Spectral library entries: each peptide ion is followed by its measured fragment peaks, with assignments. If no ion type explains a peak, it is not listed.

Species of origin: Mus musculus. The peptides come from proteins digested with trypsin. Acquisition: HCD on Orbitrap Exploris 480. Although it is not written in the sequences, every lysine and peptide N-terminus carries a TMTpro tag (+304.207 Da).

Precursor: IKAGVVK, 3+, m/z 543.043
305.214:65(intact tag) 390.304:53(a1) 418.299:75(b1) 425.804:7(b2^2) 451.321:100(y1) 489.834:25(b4^2) 539.370:35(b5^2) 550.390:49(y2) 588.904:26(b6^2) 605.414:28(y6^2)
706.481:57(y4) 777.515:40(y5) 978.661:12(b4)
Reliability: 99%